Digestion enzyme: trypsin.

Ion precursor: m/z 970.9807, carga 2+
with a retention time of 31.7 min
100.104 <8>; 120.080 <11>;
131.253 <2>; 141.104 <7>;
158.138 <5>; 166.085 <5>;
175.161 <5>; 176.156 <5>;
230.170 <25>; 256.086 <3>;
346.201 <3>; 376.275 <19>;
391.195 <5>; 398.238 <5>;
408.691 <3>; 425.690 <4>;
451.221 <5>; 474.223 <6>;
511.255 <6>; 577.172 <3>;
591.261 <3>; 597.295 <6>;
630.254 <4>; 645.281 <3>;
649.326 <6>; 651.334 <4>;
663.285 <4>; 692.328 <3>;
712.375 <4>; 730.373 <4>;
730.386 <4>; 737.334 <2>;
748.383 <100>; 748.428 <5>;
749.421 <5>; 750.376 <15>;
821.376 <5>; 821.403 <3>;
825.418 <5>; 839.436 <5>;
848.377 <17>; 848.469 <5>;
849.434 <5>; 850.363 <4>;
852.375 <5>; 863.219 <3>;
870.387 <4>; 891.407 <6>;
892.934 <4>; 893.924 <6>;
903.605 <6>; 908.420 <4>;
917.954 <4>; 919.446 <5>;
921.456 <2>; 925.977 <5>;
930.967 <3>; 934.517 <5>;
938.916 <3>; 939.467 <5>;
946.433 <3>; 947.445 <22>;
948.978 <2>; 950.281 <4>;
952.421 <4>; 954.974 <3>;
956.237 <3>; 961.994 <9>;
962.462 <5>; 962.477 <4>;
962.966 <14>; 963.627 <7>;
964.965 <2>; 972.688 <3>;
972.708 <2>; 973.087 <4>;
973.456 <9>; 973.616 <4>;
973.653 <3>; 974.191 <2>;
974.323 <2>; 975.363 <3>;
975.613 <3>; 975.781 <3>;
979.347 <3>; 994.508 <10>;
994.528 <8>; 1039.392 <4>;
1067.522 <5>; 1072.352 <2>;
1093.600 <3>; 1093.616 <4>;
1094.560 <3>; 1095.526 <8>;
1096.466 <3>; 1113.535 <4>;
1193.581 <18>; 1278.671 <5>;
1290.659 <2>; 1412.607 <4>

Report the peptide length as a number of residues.
The peptide has 13 residues.

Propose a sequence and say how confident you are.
{"[TMT6plex]-C[Carbamidomethyl]EGSGQVFVPC[Carbamidomethyl]DK[TMT6plex]": 0.99}

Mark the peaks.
[(120.080, "imm. F"), (230.170, "whole tag"), (376.275, "y1"), (645.281, "b4-H2O"), (651.334, "y3"), (663.285, "b4"), (730.373, "y4-H2O"), (748.383, "y4"), (848.377, "b6"), (919.446, "a7"), (947.445, "b7"), (961.994, "p-H2O++"), (962.477, "p-NH3++"), (994.528, "y6"), (1093.600, "y7"), (1193.581, "b9"), (1278.671, "y9")]

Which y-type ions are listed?
y1, y3, y4, y6, y7 and y9.

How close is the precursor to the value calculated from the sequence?
With a calculated m/z of 970.9842, the error comes to -3.6 ppm.